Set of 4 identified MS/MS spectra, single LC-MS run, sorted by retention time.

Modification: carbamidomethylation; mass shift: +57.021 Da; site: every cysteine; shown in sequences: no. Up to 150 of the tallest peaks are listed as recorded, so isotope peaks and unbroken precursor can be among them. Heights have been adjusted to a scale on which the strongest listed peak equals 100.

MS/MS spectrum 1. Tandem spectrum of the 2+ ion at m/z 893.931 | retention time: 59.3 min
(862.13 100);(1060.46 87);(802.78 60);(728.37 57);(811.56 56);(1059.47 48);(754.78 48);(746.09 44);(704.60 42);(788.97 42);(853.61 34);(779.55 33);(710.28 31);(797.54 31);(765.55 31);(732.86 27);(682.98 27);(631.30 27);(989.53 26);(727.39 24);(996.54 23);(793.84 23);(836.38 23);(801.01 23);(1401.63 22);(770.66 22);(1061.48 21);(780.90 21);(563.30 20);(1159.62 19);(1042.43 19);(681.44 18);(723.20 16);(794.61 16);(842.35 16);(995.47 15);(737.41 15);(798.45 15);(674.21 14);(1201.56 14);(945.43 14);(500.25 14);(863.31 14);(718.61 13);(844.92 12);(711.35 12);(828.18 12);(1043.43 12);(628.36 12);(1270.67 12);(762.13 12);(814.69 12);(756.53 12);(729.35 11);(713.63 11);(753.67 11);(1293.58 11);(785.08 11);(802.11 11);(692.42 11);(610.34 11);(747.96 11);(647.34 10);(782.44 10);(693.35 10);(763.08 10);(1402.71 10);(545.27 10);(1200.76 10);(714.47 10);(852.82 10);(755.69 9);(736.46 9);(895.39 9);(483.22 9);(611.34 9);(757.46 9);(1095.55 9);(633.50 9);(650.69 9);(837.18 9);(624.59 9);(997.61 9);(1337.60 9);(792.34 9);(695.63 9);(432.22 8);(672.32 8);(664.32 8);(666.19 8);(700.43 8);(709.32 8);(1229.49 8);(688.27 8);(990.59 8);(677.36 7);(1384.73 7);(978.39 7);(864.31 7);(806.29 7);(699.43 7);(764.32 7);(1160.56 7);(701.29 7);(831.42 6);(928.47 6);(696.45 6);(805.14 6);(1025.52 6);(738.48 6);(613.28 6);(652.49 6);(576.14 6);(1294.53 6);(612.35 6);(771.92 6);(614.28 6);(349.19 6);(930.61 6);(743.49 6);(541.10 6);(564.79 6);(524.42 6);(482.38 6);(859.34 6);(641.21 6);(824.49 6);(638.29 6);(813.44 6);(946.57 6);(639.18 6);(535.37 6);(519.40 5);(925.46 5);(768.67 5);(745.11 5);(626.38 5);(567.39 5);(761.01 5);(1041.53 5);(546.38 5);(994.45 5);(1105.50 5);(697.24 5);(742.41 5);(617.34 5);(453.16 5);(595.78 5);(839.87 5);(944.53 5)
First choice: DAAKNQVAM[Oxidation]NPHNTIF, 99%
PTMs: oxidation on M9
Explained intensity: 36%
Labelled peaks: 1060.46 [y(9)], 728.37 [y(6)], 811.56 [b(15)^2], 1059.47 [b(10)], 754.78 [b(14)^2], 704.60 [b(13)^2], 710.28 [b(7)-17 or y(6)-18], 765.55 [y(13)^2], 631.30 [y(5)], 989.53 [y(8)], 727.39 [b(7)], 836.38 [y(15)^2], 801.01 [y(14)^2], 1401.63 [y(12)], 1061.48 [y(9) 13C], 1159.62 [y(10)], 1042.43 [b(10)-17 or y(9)-18], 842.35 [y(7)], 945.43 [b(9)], 500.25 [b(5)], 628.36 [b(6)], 729.35 [y(6) 13C], 1293.58 [b(12)], 610.34 [b(6)-18], 1402.71 [y(12) 13C], 483.22 [b(5)-17], 709.32 [b(7)-18], 990.59 [y(8) 13C], 699.43 [a(7)], 1160.56 [y(10) 13C], 928.47 [b(9)-17], 613.28 [y(5)-18], 1294.53 [b(12) 13C], 824.49 [y(7)-18], 946.57 [b(9) 13C], 1041.53 [b(10)-18]

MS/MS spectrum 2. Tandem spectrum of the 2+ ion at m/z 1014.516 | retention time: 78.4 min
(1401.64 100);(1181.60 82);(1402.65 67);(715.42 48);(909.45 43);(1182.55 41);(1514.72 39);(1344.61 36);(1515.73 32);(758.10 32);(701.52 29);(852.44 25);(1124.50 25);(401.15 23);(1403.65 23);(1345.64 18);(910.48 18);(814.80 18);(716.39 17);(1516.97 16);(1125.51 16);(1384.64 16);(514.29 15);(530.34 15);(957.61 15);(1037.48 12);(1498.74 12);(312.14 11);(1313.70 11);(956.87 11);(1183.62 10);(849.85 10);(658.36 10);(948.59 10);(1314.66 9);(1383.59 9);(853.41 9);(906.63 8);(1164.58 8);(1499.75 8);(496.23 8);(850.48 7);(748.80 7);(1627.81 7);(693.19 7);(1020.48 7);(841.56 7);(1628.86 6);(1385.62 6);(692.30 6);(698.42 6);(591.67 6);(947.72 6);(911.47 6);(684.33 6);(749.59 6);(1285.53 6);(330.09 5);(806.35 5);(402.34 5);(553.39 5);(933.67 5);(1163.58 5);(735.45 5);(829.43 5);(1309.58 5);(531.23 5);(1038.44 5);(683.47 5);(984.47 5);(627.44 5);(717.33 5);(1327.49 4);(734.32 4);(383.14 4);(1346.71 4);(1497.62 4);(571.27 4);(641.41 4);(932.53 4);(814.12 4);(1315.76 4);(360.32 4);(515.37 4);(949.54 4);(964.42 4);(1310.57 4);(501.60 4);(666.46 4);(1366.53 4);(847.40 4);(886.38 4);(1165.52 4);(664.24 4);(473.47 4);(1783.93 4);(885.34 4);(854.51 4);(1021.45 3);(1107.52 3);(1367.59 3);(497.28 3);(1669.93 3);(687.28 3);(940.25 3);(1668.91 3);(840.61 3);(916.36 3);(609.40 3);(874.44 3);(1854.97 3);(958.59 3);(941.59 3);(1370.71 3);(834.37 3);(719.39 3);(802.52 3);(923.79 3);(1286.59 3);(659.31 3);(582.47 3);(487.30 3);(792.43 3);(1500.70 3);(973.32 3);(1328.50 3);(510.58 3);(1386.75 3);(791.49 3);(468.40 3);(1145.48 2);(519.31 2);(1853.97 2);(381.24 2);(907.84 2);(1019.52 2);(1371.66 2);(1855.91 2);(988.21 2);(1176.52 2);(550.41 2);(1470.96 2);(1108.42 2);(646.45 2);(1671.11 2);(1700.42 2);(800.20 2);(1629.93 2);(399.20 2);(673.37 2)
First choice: DTLAIIGYGSQGHGQGLNAR, 99%
PTMs: none
Explained intensity: 74%
Labelled peaks: 1401.64 [y(14)], 1181.60 [y(12)], 1402.65 [y(14) 13C], 715.42 [y(7)], 909.45 [y(9)], 1182.55 [y(12) 13C], 1514.72 [y(15)], 1344.61 [y(13)], 1515.73 [y(15) 13C], 758.10 [y(15)^2], 701.52 [y(14)^2], 852.44 [y(8)], 1124.50 [y(11)], 401.15 [b(4)], 1345.64 [y(13) 13C], 910.48 [y(9) 13C], 814.80 [y(16)^2], 716.39 [y(7) 13C], 1125.51 [y(11) 13C], 1384.64 [y(14)-17], 514.29 [b(5)], 530.34 [y(5)], 1037.48 [y(10)], 1498.74 [b(15)], 312.14 [b(3)-18], 1313.70 [b(13)], 956.87 [y(19)^2], 849.85 [y(17)^2], 658.36 [y(6)], 1314.66 [b(13) 13C], 1383.59 [y(14)-18], 853.41 [y(8) 13C], 906.63 [y(18)^2], 1164.58 [y(12)-17], 1499.75 [b(15) 13C], 496.23 [b(5)-18], 1627.81 [y(16)], 1020.48 [y(10)-17], 1628.86 [y(16) 13C], 1385.62 [y(14)-17 13C], 684.33 [b(7)], 330.09 [b(3)], 402.34 [b(4) 13C], 1163.58 [y(12)-18], 829.43 [b(8)-18], 531.23 [y(5) 13C], 1038.44 [y(10) 13C], 627.44 [b(6)], 383.14 [b(4)-18], 360.32 [y(3)], 515.37 [b(5) 13C], 666.46 [b(7)-18], 847.40 [b(8)], 886.38 [b(9)-18], 1165.52 [y(12)-17 13C], 1021.45 [y(10)-17 13C], 1107.52 [y(11)-17], 1669.93 [b(17) 13C], 1668.91 [b(17)], 609.40 [b(6)-18], 1854.97 [b(19) 13C], 1370.71 [b(14)], 834.37 [y(8)-18], 659.31 [y(6) 13C], 1853.97 [b(19)], 1019.52 [y(10)-18], 1371.66 [b(14) 13C], 1176.52 [b(12)], 1108.42 [y(11)-17 13C]

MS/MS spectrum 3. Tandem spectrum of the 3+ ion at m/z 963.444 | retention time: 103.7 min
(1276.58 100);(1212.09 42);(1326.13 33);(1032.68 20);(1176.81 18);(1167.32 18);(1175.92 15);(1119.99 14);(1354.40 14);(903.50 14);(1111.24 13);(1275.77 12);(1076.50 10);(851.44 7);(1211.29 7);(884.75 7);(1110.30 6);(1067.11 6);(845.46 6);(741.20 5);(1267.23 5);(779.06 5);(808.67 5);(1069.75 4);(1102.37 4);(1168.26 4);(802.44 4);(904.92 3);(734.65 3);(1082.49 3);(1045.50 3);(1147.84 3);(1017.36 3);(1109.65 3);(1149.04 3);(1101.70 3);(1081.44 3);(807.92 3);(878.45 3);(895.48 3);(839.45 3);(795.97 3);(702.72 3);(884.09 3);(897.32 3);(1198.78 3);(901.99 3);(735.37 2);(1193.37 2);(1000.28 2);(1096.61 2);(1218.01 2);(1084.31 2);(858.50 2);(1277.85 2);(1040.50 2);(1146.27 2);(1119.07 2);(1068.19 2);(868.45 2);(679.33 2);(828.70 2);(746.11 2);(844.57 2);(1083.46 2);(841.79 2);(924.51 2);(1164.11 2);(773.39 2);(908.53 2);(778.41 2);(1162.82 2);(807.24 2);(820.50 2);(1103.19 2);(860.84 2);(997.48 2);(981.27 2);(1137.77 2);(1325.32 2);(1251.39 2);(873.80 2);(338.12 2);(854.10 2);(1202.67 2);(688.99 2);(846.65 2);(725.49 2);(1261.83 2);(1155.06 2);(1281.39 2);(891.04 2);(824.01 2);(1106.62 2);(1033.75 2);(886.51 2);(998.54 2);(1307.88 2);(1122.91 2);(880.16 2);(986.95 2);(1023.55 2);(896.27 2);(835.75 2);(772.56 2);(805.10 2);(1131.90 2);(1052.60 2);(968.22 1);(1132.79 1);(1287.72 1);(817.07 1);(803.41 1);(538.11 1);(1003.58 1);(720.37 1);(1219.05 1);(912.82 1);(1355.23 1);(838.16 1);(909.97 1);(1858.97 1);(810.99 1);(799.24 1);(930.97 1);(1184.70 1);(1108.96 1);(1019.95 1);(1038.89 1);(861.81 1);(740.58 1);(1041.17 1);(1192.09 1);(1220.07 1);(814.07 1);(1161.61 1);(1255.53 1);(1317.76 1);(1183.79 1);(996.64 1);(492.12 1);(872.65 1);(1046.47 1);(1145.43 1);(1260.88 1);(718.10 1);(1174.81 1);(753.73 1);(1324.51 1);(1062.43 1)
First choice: DTIIHWEGEPINREDEESSLAEVGY, 99%
PTMs: none
Explained intensity: 32%
Labelled peaks: 1276.58 [b(22)^2], 1032.68 [b(17)^2], 1167.32 [b(20)-18^2], 1175.92 [b(20)^2], 1119.99 [b(19)^2], 1354.40 [b(24)^2], 903.50 [b(15)^2], 1081.44 [b(9)], 895.48 [b(7)]

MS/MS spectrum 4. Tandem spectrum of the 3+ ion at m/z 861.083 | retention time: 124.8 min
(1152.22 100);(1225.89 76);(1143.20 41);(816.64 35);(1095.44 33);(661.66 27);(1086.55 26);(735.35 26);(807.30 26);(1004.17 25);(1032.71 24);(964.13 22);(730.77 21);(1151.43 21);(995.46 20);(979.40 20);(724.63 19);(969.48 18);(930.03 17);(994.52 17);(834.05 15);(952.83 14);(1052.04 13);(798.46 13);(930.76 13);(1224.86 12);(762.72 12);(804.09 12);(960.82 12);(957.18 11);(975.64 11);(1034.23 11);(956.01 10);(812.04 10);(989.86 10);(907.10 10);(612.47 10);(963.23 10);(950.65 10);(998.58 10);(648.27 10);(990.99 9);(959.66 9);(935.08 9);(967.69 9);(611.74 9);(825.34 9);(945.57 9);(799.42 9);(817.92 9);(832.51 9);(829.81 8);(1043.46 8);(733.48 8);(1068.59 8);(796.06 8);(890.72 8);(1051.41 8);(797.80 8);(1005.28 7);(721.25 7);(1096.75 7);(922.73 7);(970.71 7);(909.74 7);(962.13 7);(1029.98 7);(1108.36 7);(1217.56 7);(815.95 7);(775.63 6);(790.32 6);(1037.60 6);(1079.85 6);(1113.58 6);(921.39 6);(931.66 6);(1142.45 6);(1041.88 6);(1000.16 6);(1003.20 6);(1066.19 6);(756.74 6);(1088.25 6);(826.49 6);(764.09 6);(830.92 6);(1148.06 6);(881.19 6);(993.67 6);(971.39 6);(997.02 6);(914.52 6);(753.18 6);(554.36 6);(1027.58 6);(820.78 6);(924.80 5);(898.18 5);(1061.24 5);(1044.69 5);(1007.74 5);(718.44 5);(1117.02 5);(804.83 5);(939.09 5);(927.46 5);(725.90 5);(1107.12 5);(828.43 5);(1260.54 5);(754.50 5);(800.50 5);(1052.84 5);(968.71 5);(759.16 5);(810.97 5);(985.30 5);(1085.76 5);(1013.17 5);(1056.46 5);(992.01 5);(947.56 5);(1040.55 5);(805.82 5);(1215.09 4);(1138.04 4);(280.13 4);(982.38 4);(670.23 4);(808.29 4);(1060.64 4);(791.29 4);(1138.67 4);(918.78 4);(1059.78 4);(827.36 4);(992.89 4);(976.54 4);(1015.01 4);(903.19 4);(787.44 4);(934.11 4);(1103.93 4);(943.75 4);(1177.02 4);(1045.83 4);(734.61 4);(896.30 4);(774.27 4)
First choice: DLRIGDHVSGGDVFGSVFENSLFN, 99%
PTMs: none
Explained intensity: 14%
Labelled peaks: 1095.44 [b(21)^2], 661.66 [b(13)^2], 735.35 [b(14)^2], 807.30 [b(7) or b(16)^2], 1151.43 [b(22)^2], 969.48 [y(8)], 930.03 [b(18)^2], 994.52 [b(19)^2], 611.74 [b(12)^2], 1113.58 [y(10)], 1260.54 [y(11)], 1056.46 [y(9)], 280.13 [y(2)]

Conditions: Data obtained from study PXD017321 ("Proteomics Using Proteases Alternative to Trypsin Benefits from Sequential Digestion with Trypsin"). Sample species: Schizosaccharomyces pombe OY26. The sample: strain: oy26; material: whole cell lysate; extract: in-gel digest with AspN. Cleaved with Asp-N. Precursors were fragmented using CID; instrument: LTQ Orbitrap Elite. The fragment scans are low resolution (about ±0.5 m/z).